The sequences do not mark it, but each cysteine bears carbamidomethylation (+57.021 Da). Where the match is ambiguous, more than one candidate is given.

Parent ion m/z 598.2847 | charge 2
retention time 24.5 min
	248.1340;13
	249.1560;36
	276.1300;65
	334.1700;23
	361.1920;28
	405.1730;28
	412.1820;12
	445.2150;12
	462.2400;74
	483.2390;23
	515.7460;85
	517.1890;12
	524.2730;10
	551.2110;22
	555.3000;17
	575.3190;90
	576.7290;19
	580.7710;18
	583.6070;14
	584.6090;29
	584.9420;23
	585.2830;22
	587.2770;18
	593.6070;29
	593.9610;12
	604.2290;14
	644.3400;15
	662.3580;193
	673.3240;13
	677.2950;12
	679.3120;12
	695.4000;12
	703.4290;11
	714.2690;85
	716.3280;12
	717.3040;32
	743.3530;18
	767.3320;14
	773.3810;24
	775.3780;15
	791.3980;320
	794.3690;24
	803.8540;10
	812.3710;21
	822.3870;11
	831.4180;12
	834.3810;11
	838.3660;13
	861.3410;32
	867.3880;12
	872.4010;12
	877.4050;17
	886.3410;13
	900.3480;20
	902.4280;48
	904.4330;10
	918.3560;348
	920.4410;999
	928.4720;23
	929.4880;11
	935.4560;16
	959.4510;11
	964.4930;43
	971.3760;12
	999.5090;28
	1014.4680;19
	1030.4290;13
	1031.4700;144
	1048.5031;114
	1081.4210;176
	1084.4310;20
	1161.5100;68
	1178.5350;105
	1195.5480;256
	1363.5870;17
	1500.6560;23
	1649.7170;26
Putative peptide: FQEESITWR
Reliability: 0.99
Bond coverage: 7 of 8
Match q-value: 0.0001
Protein: alpha-glucosidase (PDIGIT_LOCUS1610, A0A9W4U4C5)
Observed mass: 1194.555 Da
Explained peaks:
920.44,y7
791.40,y6
662.36,y5
1031.47,y8-NH3
1048.50,y8
575.32,y4
515.75,y8-H2O 2+
462.24,y3
276.13,b2
902.43,y7-H2O
717.30,b6-NH3
405.17,b3
361.19,y2
773.38,y6-H2O
644.34,y5-H2O
604.23,b5-NH3
248.13,a2
716.33,b6-H2O
517.19,b4-NH3
445.22,y3-NH3

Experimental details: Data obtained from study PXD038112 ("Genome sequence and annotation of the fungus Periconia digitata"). The sample was obtained from Periconia digitata. Sample details: strain: Y3 (CNCM I-4278); material: mycelium. For digestion, trypsin was used. Source instrument: timsTOF Pro.